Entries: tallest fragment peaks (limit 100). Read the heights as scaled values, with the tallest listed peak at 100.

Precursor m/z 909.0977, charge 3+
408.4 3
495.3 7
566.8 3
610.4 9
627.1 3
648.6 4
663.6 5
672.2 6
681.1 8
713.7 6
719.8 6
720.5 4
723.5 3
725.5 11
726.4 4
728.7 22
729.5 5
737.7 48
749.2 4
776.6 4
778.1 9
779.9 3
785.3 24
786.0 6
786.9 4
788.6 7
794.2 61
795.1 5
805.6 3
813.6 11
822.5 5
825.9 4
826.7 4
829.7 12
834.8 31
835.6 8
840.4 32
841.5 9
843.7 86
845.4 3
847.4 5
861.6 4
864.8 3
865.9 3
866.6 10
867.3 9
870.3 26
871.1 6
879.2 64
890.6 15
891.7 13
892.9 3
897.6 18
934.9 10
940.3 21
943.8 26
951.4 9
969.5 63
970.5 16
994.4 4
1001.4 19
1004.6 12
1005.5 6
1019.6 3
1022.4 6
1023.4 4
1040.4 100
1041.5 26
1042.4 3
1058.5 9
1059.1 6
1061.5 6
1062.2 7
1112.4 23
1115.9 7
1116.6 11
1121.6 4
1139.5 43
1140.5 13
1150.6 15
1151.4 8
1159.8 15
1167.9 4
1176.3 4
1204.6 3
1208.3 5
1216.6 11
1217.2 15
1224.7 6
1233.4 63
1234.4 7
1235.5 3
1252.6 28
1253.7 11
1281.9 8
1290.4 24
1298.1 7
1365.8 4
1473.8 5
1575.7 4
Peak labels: 408.4 -> y3 +NFK, 495.3 -> y4 +S, 610.4 -> y5 +D, 725.5 -> y6 +D, 840.4 -> y7 +D, 969.5 -> y8 +E, 1040.4 -> y9 +A, 1139.5 -> y10 +V, 1252.6 -> y11 +L, 1365.8 -> y12 +I, 788.6 -> y14++ +PL, 866.6 -> y15++ +R, 940.3 -> y16++ +F, 1004.6 -> y17++ +E, 1061.5 -> y18++ +N, 1112.4 -> y19++ +T, 1176.3 -> y20++ +Q, 1204.6 -> y21++ +G, 1233.4 -> y22++ +G, 847.4 -> b8, 994.4 -> b9 +F, 1150.6 -> b10 +R, 681.1 -> b12++ +PL, 1473.8 -> b13 +I, 737.7 -> b13++, 794.2 -> b14++ +L, 843.7 -> b15++ +V, 879.2 -> b16++ +A, 943.8 -> b17++ +E, 1001.4 -> b18++ +D, 1058.5 -> b19++ +D, 1159.8 -> b21++ +DS, 1216.6 -> b22++ +N, 1290.4 -> b23++ +F, 951.4 -> y8-H2O, 1022.4 -> y9-H2O, 1121.6 -> y10-H2O, 726.4 -> y6 isotope, 841.5 -> y7 isotope, 970.5 -> y8 isotope, 1023.4 -> y9-H2O isotope, 1041.5 -> y9 isotope, 1140.5 -> y10 isotope, 1151.4 -> b10 isotope, 1253.7 -> y11 isotope
Putative peptide: MEGGQTNEFRPLILVAEDDDSNFK [near certain]
Modifications: none | Calculated monoisotopic mass: 2724.2701 Da | Mass error: +0.4 ppm | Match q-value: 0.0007 | Protein match: Response regulator (barA_2, A0A0N7I9N5) | Organism: Bacteroides thetaiotaomicron | Precursor neutral mass: 2724.271 Da | Residues the ladder does not order: M1-E2, P11-L12

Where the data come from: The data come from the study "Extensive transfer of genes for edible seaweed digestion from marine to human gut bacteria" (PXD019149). Origin (species): Bacteroides thetaiotaomicron. Digest: trypsin. Instrument = LTQ Orbitrap Classic; fragmentation = CID. Fragment tolerance: 0.5 m/z.